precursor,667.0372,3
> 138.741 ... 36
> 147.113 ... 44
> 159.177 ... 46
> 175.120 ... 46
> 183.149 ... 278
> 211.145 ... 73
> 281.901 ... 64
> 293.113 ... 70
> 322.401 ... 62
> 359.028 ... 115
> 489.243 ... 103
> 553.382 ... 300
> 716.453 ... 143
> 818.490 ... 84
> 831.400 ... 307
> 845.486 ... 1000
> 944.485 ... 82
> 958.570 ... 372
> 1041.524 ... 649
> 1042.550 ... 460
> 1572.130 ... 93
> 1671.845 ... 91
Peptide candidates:
#1 RLALVYEIPLDNLENAR: 99%
Modifications: none | Molecular formula: C89H147N25O27 | Precursor error: -0.0 ppm | Bond coverage: 8 of 16 | Stretches of unproven order: R1-V5, D11-L13, E14-A16
Peak labels: 175.12: y1; 183.15: internal IP-CO; 211.15: internal IP; 293.11: internal YE; 489.24: y4; 553.38: b5; 716.45: b6; 831.40: y7; 845.49: b7; 944.49: y8; 958.57: b8; 1041.52: y9

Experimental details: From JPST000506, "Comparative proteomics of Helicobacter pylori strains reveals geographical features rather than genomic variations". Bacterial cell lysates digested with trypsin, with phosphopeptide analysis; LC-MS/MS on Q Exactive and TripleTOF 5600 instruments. The sample: organism: Helicobacter pylori. Enzyme: trypsin.